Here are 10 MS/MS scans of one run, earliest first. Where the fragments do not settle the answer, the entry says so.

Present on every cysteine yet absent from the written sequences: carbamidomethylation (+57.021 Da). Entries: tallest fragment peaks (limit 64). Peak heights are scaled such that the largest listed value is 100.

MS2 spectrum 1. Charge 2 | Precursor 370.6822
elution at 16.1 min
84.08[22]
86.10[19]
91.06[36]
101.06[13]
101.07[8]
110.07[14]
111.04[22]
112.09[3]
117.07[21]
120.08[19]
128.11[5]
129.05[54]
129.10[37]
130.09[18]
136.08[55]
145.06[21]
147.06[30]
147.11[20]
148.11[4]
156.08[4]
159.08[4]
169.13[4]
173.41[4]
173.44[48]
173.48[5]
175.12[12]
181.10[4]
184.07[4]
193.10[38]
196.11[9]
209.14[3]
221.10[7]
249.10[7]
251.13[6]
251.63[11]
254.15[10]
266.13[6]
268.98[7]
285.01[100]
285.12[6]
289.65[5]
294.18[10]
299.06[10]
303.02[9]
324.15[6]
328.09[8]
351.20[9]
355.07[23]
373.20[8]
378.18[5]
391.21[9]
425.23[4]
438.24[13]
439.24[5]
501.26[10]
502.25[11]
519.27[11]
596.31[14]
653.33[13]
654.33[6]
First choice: SGGTSGFK
Probability correct: 0.99
Measured neutral mass: 739.350 Da
Fragment ions: [(147.11, "y1"), (294.18, "y2"), (351.20, "y3"), (438.24, "y4"), (596.31, "y6"), (653.33, "y7"), (145.06, "b2"), (129.10, "y1-H2O"), (130.09, "y1-NH3"), (289.65, "y6-H2O++"), (184.07, "b3-H2O"), (285.12, "b4-H2O"), (117.07, "a2"), (84.08, "Imm-K-NH3"), (120.08, "Imm-F"), (148.11, "y1 isotope")]

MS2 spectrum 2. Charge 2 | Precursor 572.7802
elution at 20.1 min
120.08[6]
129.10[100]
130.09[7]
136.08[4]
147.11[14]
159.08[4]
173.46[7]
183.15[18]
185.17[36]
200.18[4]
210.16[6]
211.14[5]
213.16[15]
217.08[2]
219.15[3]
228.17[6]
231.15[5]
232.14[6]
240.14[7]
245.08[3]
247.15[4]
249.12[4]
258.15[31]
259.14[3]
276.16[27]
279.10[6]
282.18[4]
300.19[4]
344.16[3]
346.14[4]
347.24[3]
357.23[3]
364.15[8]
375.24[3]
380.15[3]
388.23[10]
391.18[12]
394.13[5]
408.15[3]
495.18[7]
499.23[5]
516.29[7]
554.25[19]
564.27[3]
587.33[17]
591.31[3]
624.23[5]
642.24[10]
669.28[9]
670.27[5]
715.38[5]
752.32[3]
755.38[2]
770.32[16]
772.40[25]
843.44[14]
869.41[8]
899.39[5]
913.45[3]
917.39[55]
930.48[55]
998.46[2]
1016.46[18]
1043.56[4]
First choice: KVFTDYDEK
Probability correct: 0.99
Measured neutral mass: 1143.546 Da
Fragment ions: [(147.11, "y1"), (276.16, "y2"), (391.18, "y3"), (554.25, "y4"), (669.28, "y5"), (770.32, "y6"), (917.39, "y7"), (1016.46, "y8"), (228.17, "b2"), (375.24, "b3"), (591.31, "b5"), (869.41, "b7"), (998.46, "b8"), (129.10, "y1-H2O"), (130.09, "y1-NH3"), (258.15, "y2-H2O"), (752.32, "y6-H2O"), (899.39, "y7-H2O"), (210.16, "b2-H2O"), (211.14, "b2-NH3"), (357.23, "b3-H2O"), (200.18, "a2"), (347.24, "a3"), (564.27, "p-NH3++"), (346.14, "int. FTD-H2O"), (364.15, "int. FTD"), (380.15, "int. TDY"), (394.13, "int. DYD"), (495.18, "int. TDYD"), (120.08, "Imm-F"), (136.08, "Imm-Y")]

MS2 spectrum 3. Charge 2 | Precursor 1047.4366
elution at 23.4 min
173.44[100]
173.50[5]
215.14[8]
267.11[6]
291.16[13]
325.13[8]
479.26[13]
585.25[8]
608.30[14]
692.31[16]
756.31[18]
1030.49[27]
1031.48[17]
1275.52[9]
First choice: EIVHEM[Oxidation]FSYADGCTM[Oxidation]SGK
Probability correct: 0.60
Measured neutral mass: 2092.859 Da
Fragment ions: [(291.16, "y3"), (756.31, "y7"), (479.26, "b4"), (608.30, "b5"), (692.31, "y7-CH4SO"), (215.14, "a2")]

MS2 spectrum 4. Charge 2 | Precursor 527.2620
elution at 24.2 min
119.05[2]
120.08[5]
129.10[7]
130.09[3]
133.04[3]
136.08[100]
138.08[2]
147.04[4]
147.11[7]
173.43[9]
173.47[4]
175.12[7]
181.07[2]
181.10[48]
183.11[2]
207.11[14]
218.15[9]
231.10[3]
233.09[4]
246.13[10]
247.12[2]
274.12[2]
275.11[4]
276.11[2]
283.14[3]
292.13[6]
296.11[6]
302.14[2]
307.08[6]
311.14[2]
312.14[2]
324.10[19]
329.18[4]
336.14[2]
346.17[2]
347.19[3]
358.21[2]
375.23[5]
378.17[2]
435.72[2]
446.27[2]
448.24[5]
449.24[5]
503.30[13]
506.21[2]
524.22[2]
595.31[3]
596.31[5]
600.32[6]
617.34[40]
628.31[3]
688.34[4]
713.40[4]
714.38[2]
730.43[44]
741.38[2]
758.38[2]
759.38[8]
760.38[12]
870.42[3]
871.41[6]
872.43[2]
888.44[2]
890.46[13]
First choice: YCINGASLR
Probability correct: 0.99
Measured neutral mass: 1052.509 Da
Fragment ions: [(175.12, "y1"), (375.23, "y3"), (503.30, "y5"), (617.34, "y6"), (730.43, "y7"), (890.46, "y8"), (324.10, "b2"), (358.21, "y3-NH3"), (600.32, "y6-NH3"), (713.40, "y7-NH3"), (296.11, "a2"), (246.13, "int. CI-CO"), (274.12, "int. CI"), (329.18, "int. GASL"), (133.04, "Imm-C(cam)"), (136.08, "Imm-Y")]

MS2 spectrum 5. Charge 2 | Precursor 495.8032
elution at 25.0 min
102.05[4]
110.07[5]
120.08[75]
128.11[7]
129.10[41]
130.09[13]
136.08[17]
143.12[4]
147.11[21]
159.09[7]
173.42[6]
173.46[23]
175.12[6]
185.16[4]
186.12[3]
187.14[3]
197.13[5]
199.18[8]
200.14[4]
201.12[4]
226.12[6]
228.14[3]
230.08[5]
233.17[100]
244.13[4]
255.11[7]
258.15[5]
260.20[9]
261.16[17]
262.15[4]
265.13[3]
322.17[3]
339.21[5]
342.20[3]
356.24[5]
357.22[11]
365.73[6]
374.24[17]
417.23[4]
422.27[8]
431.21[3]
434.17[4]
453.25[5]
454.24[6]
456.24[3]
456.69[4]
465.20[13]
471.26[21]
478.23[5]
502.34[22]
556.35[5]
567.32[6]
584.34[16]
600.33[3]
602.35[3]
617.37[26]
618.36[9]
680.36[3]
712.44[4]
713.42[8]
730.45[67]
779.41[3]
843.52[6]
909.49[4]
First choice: FILDKNLK
Probability correct: 0.99
Measured neutral mass: 989.592 Da
Fragment ions: [(147.11, "y1"), (260.20, "y2"), (502.34, "y4"), (730.45, "y6"), (365.73, "y6++"), (843.52, "y7"), (422.27, "y7++"), (261.16, "b2"), (374.24, "b3"), (617.37, "b5"), (129.10, "y1-H2O"), (130.09, "y1-NH3"), (357.22, "y3-NH3"), (712.44, "y6-H2O"), (713.42, "y6-NH3"), (356.24, "b3-H2O"), (471.26, "b4-H2O"), (600.33, "b5-NH3"), (233.17, "a2"), (200.14, "int. NL-CO"), (228.14, "int. NL"), (120.08, "Imm-F")]

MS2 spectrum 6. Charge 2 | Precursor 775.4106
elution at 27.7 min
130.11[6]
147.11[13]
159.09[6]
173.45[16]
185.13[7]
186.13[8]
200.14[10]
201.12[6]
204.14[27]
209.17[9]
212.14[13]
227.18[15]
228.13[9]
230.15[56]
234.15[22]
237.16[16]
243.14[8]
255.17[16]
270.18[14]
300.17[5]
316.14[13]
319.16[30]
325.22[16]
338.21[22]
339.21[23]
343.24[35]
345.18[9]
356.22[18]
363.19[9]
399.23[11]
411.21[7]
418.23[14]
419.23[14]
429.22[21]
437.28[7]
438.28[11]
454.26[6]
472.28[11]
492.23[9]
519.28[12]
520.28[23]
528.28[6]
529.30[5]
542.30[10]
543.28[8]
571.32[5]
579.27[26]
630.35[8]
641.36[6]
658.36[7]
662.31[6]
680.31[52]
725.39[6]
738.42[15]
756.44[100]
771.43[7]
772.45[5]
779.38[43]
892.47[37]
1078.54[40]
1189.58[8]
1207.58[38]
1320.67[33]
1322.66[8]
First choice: TKIEWLVTSEESK
Probability correct: 0.99
Measured neutral mass: 1548.807 Da
Fragment ions: [(147.11, "y1"), (234.15, "y2"), (363.19, "y3"), (492.23, "y4"), (579.27, "y5"), (680.31, "y6"), (779.38, "y7"), (892.47, "y8"), (1078.54, "y9"), (1207.58, "y10"), (1320.67, "y11"), (230.15, "b2"), (343.24, "b3"), (472.28, "b4"), (658.36, "b5"), (345.18, "y3-H2O"), (662.31, "y6-H2O"), (1189.58, "y10-H2O"), (212.14, "b2-H2O"), (325.22, "b3-H2O"), (454.26, "b4-H2O"), (201.12, "int. VT"), (243.14, "int. IE"), (300.17, "int. WL"), (411.21, "int. IEW-H2O"), (429.22, "int. IEW"), (528.28, "int. EWLV"), (542.30, "int. IEWL"), (159.09, "Imm-W")]

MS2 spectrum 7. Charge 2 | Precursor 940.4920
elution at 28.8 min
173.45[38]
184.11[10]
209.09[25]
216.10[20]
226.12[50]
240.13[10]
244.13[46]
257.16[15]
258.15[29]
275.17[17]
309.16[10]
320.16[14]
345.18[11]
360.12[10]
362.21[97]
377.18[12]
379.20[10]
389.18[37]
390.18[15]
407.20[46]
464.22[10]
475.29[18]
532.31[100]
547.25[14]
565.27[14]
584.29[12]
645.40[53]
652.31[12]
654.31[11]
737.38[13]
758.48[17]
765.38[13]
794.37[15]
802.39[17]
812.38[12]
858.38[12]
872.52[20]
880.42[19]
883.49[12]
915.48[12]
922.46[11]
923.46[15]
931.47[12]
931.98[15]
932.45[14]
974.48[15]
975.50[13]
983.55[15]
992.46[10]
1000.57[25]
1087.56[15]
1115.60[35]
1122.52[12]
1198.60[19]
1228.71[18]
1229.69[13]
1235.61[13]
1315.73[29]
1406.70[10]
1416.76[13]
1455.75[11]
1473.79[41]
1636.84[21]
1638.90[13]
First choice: DKYGTSLDQNLLGISQK
Probability correct: 0.99
Measured neutral mass: 1878.969 Da
Fragment ions: [(275.17, "y2"), (362.21, "y3"), (475.29, "y4"), (532.31, "y5"), (645.40, "y6"), (758.48, "y7"), (872.52, "y8"), (1000.57, "y9"), (1115.60, "y10"), (1228.71, "y11"), (1315.73, "y12"), (1416.76, "y13"), (1473.79, "y14"), (1636.84, "y15"), (244.13, "b2"), (407.20, "b3"), (464.22, "b4"), (565.27, "b5"), (765.38, "b7"), (880.42, "b8"), (1122.52, "b10"), (1235.61, "b11"), (257.16, "y2-H2O"), (258.15, "y2-NH3"), (983.55, "y9-NH3"), (226.12, "b2-H2O"), (389.18, "b3-H2O"), (547.25, "b5-H2O"), (379.20, "a3"), (931.98, "p-NH3++"), (216.10, "int. SQ")]

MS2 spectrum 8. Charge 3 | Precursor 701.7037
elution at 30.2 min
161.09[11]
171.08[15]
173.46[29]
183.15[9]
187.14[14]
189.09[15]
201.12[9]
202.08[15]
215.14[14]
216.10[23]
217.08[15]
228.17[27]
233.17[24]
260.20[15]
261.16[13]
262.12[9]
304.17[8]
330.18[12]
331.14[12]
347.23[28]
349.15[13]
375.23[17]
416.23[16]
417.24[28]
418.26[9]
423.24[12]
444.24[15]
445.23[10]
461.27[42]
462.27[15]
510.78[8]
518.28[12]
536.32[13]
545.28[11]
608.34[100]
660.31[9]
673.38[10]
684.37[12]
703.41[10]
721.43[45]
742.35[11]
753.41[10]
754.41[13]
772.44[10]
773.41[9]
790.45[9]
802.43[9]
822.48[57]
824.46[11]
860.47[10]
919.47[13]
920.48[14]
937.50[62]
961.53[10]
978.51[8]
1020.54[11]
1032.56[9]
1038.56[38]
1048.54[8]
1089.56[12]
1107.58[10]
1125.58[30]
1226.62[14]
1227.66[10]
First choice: VKFLTNSSTSTDTLFNSIK
Probability correct: 0.99
Measured neutral mass: 2102.089 Da
Fragment ions: [(260.20, "y2"), (347.23, "y3"), (461.27, "y4"), (608.34, "y5"), (721.43, "y6"), (822.48, "y7"), (937.50, "y8"), (1038.56, "y9"), (1125.58, "y10"), (1226.62, "y11"), (228.17, "b2"), (375.23, "b3"), (703.41, "b6"), (790.45, "b7"), (978.51, "b9"), (920.48, "y8-NH3"), (1020.54, "y9-H2O"), (510.78, "y9-H2O++"), (1107.58, "y10-H2O"), (772.44, "b7-H2O"), (773.41, "b7-NH3"), (860.47, "b8-NH3"), (1048.54, "b10-NH3"), (161.09, "int. ST-CO"), (171.08, "int. ST-H2O"), (187.14, "int. LT-CO"), (189.09, "int. ST"), (201.12, "int. SI"), (202.08, "int. NS"), (215.14, "int. LT"), (216.10, "int. TN"), (217.08, "int. TD"), (233.17, "int. FL-CO"), (261.16, "int. FL"), (262.12, "int. FN"), (331.14, "int. FNS-H2O"), (349.15, "int. FNS")]

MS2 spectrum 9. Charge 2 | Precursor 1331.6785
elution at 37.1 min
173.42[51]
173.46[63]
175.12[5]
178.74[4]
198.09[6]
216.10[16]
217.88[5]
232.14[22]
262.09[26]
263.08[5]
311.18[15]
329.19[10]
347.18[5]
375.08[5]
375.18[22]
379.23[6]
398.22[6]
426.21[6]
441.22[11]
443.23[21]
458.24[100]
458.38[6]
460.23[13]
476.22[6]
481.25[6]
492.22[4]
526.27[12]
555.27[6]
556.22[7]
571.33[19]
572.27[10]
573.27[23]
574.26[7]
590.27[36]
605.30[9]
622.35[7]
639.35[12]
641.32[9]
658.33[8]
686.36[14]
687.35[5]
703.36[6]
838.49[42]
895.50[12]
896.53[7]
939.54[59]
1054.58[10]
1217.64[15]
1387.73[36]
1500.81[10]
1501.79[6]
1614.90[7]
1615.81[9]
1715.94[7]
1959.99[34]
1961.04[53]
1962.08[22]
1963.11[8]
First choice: NTLNM[Oxidation]IPFTNIGLYDTPGLIPEGR
Probability correct: 0.99
Measured neutral mass: 2661.342 Da
Fragment ions: [(175.12, "y1"), (232.14, "y2"), (458.24, "y4"), (571.33, "y5"), (838.49, "y8"), (939.54, "y9"), (1054.58, "y10"), (1217.64, "y11"), (1387.73, "y13"), (1500.81, "y14"), (1715.94, "y16"), (216.10, "b2"), (329.19, "b3"), (443.23, "b4"), (590.27, "b5"), (703.36, "b6"), (441.22, "y4-NH3"), (198.09, "b2-H2O"), (311.18, "b3-H2O"), (426.21, "b4-NH3"), (639.35, "b6-CH4SO"), (262.09, "int. NM[Oxidation]"), (375.18, "int. LNM[Oxidation]")]

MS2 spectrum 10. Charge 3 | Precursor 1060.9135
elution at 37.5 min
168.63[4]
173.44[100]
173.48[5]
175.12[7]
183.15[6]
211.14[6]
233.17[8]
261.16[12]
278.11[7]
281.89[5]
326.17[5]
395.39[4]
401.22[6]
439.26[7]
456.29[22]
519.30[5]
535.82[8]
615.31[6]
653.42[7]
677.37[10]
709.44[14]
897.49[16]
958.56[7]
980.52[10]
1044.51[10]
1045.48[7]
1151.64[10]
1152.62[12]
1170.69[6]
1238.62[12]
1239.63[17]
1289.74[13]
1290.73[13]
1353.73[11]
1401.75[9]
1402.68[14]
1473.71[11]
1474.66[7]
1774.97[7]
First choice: YNLKPLVEIVATGTGGVDPLVM[Oxidation]GMGPVPAIR
Probability correct: 0.90
Measured neutral mass: 3179.719 Da
Fragment ions: [(175.12, "y1"), (456.29, "y4"), (709.44, "y7"), (897.49, "y9"), (1353.73, "y13"), (677.37, "y13++"), (278.11, "b2"), (519.30, "b4"), (535.82, "b9++"), (439.26, "y4-NH3"), (1289.74, "y13-CH4SO")]

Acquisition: The sample was obtained from Fusobacterium nucleatum subsp. nucleatum ATCC 23726. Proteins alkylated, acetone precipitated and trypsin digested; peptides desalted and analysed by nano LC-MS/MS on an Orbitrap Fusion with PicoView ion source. Experimental condition: strain: ATCC 23726. Protease for the digest: trypsin. Spectra were recorded on Orbitrap Fusion using HCD fragmentation.